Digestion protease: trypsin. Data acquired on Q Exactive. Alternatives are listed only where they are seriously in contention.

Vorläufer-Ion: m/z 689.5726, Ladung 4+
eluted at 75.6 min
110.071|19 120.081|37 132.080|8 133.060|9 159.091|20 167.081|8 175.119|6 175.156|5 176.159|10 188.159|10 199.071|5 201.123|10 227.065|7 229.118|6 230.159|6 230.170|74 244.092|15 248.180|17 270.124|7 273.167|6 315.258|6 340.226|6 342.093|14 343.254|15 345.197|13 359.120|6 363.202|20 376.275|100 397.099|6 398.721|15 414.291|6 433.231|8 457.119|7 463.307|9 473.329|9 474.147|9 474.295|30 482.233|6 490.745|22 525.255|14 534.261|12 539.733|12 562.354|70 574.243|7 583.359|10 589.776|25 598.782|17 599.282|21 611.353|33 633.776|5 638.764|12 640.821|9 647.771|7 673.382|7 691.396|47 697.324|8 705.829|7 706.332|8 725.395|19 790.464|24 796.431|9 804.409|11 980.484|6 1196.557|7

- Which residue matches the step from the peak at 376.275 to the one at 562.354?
  Difference 186.079, in line with tryptophan (W) (residue mass 186.079).

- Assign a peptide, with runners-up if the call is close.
  [TMT6plex]-LMHNAS[Phospho]DSEVDQDDVVEWK[TMT6plex], probability 99%

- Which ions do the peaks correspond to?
  - 110.071: immonium H
- 159.091: immonium W
- 201.123: internal EV-CO
- 229.118: internal EV
- 230.170: tag ion
- 244.092: internal DQ
- 273.167: y2-NH3^2
- 315.258: a1
- 343.254: b1
- 359.120: internal DQD
- 363.202: b4^2
- 376.275: y1
- 398.721: b5^2
- 433.231: b6-H3PO4^2
- 474.147: internal DQDD
- 474.295: b2
- 490.745: b7-H3PO4^2
- 534.261: b8-H3PO4^2
- 539.733: b7^2
- 562.354: y2
- 574.243: b8-H2O^2
- 583.359: a3
- 598.782: b9-H3PO4^2
- 599.282: b9-H3PO4^2 isotope
- 611.353: b3
- 638.764: b9-H2O^2
- 647.771: b9^2
- 673.382: y3-H2O
- 691.396: y3
- 705.829: b11-H3PO4^2
- 706.332: b11-H3PO4^2 isotope
- 725.395: b4
- 790.464: y4
- 796.431: b5
- 980.484: b7-H3PO4
- 1196.557: b9-H3PO4

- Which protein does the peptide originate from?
  Activity-dependent neuroprotector homeobox protein (ADNP, Q9H2P0), residues 948 to 966.

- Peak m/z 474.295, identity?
  Ion: b2. m/z: 474.295. Corresponds to the first 2 residues (LM), charge 1+.

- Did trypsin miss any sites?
  Zero.

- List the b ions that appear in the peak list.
  b1, b2, b3, b4, b5, b7 and b9.